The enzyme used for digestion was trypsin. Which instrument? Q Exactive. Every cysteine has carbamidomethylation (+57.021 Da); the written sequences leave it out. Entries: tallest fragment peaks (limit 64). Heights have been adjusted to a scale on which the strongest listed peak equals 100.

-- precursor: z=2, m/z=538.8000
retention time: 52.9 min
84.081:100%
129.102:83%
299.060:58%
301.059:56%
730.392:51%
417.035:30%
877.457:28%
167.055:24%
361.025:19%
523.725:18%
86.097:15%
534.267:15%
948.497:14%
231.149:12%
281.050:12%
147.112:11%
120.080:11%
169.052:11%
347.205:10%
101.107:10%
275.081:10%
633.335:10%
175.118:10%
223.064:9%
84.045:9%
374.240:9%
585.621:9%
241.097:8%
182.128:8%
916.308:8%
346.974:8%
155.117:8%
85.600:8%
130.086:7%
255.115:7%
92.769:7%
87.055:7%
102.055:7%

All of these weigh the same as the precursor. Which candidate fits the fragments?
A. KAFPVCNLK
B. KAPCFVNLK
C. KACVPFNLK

A, that is, KAFPVCNLK. b and y ions with a match: 8 for A, 4 for B and 4 for C.

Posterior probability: 99%
Fragment annotation:
84.081 Imm-K-NH3
86.097 Imm-L/I
87.055 Imm-N
101.107 a1+
120.080 Imm-F
129.102 y1-H2O+
130.086 y1-NH3+
147.112 y1+
182.128 b2-H2O+
347.205 b3+
374.240 y3+
534.267 y4+
633.335 y5+
730.392 y6+
877.457 y7+
948.497 y8+